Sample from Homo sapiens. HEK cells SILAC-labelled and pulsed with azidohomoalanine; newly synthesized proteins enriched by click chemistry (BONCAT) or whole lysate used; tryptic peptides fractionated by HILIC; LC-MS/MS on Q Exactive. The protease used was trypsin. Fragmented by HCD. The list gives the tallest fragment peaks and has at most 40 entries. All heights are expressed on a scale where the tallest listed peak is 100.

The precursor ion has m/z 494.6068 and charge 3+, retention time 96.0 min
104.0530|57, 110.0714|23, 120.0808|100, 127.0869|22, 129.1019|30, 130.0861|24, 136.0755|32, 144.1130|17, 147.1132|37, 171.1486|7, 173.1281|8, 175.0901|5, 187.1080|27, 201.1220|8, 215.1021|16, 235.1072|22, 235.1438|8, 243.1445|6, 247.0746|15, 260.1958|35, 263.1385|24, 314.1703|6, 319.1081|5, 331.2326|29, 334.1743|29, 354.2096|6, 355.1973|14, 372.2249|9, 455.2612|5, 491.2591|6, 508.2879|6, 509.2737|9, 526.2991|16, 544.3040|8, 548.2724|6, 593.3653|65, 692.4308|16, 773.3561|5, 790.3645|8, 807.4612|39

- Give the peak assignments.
  - 147.1132: y1+ +K
- 260.1958: y2+ +L
- 331.2326: y3+ +A
- 593.3653: y5+ +VY
- 692.4308: y6+ +V
- 807.4612: y7+ +D
- 372.2249: b3+ +(+43.01)-KTV
- 544.3040: b5+ +TA
- 790.3645: b7+ +MD
- 129.1019: y1-H2O+
- 130.0861: y1-NH3+
- 354.2096: b3-H2O+
- 355.1973: b3-NH3+
- 455.2612: b4-H2O+
- 526.2991: b5-H2O+
- 773.3561: b7-NH3+
- 144.1130: a1+
- 173.1281: internal-TV-CO
- 187.1080: internal-DV-CO
- 201.1220: internal-TV
- 215.1021: internal-DV
- 235.1072: internal-YA
- 235.1438: internal-VY-CO
- 247.0746: internal-MD
- 263.1385: internal-VY
- 314.1703: internal-DVV
- 334.1743: internal-VYA
- 104.0530: immonium M
- 136.0755: immonium Y

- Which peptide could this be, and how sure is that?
  #1 (+43.01)-KTVTAMDVVYALK (confident)

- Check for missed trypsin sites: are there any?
  Missed cleavages: 1; C-terminal to K1.

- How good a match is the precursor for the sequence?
  The error is +1.8 ppm, given a calculated m/z of 494.6059.

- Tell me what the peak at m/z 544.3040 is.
  Peak m/z 544.3040 -> b5+: the first 5 residues (KTVTA), charge 1+.